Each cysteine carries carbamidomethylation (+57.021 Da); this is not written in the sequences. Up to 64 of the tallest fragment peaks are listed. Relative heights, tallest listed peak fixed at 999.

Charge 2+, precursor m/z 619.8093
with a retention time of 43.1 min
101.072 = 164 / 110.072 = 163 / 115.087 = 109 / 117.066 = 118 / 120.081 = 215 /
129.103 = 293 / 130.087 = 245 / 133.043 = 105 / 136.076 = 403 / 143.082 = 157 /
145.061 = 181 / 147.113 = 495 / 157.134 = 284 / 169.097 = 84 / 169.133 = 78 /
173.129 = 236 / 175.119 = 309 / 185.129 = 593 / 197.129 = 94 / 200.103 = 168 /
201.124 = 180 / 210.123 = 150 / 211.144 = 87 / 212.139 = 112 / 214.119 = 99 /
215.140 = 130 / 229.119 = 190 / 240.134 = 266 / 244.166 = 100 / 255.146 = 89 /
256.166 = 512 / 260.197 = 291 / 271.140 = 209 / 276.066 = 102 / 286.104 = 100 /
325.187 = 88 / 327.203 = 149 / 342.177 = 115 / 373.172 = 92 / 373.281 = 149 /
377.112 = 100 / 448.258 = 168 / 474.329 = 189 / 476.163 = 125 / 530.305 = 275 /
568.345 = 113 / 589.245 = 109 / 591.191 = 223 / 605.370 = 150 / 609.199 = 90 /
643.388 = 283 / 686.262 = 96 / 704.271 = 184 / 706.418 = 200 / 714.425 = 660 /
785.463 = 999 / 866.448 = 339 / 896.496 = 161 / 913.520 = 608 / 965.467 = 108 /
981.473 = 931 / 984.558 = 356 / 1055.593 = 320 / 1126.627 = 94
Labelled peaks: 147.113 y1 +K, 260.197 y2 +I, 373.281 y3 +I, 474.329 y4 +T, 605.370 y5 +M, 706.418 y6 +T, 866.448 y7 +C, 981.473 y8 +D, 145.061 b2 +GS, 373.172 b4 +ID, 129.103 y1-H2O, 130.087 y1-NH3, 240.134 b3-H2O, 117.066 a2, 377.112 int(DCT), 133.043 imm(C(cam))
Candidate sequences:
#1 GSIDCTMTIIK 0.99
Elemental formula: C51H91N13O18S2; Calculated mass: 1237.6046 Da; Precursor error: -0.5 ppm; Bond coverage: 9 of 10; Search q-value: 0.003; Observed mass: 1237.604 Da; Order not shown by the fragments: G1-S2

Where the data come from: Digested with trypsin. Data acquired on Q Exactive HF.